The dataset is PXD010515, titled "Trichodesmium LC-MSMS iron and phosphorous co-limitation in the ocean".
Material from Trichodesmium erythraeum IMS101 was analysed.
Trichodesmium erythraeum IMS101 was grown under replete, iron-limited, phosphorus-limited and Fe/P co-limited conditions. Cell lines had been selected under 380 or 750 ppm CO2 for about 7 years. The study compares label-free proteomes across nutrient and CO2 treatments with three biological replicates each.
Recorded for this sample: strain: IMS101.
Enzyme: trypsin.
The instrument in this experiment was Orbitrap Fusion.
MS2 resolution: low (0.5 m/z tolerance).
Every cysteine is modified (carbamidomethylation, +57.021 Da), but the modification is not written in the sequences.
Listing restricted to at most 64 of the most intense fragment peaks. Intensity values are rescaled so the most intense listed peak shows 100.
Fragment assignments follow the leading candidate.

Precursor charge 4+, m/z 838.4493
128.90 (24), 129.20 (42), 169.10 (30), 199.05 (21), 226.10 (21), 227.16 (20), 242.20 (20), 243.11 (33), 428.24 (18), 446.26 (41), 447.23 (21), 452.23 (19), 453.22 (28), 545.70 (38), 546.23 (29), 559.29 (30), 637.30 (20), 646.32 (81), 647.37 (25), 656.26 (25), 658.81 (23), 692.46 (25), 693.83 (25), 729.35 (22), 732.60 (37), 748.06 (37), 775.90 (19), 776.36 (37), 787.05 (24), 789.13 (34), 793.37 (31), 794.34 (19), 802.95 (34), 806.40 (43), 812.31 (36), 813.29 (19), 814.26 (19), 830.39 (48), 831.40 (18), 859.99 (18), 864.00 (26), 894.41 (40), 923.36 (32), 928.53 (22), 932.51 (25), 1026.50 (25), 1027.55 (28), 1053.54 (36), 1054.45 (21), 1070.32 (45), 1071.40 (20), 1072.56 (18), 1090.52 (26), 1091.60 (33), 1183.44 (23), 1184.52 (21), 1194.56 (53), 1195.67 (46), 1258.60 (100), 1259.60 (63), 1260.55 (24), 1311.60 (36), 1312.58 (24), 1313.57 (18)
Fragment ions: 446.26 (y4) | 559.29 (y5 +L) | 646.32 (y6 +S) | 793.37 (y7 +M[Oxidation]) | 894.41 (y8 +T) | 1090.52 (y10 +PV) | 1258.60 (y12 +PA) | 693.83 (y13++ +K) | 864.00 (y16++ +LLN) | 928.53 (y17++ +E) | 242.20 (b2 +LK) | 452.23 (b4 +PL) | 1053.54 (b9) | 1311.60 (b11 +EE) | 656.26 (b11++) | 787.05 (b21+++) | 428.24 (y4-H2O) | 776.36 (y7-NH3) | 647.37 (y6 M+1) | 794.34 (y7 M+1) | 1054.45 (b9 M+1) | 1259.60 (y12 M+1) | 1312.58 (b11 M+1)
Interpretation: LKPLLEDEDEELAELLNKPAPVTM[Oxidation]SLSLAR
Estimated probability: 0.99
Mods: oxidation on M24 | Calculated mass: 3349.7691 Da | Share of listed intensity explained: 40% | Cleavages seen: 15 of 29 | From protein: Translation initiation factor IF-2 (infB, Q10XM3) | Precursor neutral mass: 3349.768 Da | Residues whose order the peaks leave open: L1-K2, P3-L4, L5-D9, L12-A13, L15-N17, P19-A20, S27-R30